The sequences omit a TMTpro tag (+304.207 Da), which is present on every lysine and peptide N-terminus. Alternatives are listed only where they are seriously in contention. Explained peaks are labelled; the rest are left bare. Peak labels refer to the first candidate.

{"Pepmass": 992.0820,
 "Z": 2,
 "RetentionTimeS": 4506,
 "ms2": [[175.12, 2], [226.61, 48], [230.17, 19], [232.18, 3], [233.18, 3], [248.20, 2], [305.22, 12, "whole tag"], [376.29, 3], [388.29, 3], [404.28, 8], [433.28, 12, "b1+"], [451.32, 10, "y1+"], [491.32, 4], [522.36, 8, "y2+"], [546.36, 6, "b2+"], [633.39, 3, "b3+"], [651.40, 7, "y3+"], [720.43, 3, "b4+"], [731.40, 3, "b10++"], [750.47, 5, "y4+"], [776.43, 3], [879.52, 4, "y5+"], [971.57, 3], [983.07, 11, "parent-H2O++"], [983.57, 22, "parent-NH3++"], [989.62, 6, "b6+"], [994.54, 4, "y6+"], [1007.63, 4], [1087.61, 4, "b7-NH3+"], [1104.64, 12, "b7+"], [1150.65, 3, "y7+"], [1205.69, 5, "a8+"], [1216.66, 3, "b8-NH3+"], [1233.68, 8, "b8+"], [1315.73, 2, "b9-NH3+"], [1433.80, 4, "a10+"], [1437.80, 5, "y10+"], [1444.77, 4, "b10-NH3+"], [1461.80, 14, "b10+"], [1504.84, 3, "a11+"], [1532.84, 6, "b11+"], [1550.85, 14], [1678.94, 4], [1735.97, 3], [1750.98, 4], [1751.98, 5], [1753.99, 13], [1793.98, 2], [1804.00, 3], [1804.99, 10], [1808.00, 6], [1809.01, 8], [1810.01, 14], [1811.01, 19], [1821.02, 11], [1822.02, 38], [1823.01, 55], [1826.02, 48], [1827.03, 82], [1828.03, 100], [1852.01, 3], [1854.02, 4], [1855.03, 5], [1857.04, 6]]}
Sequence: QISSLRDEVEAK (prob. 99%)
Mods: only the fixed ones
Molecular formula: C73[13C]14H149N19[15N]4O28
Calculated monoisotopic mass: 1982.1293 Da
Mass error: +10.1 ppm
Intensity explained: 25%
Bond coverage: 11 of 11
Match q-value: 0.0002
Taxon: Mus musculus
Order not shown by the fragments: none

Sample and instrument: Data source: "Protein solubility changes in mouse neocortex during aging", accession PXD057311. organism=Mus musculus. The sample: run type: fraction series; material: neocortex; fraction: basic pH fraction 64. Digest: trypsin. Run on Orbitrap Exploris 480, fragmented with HCD.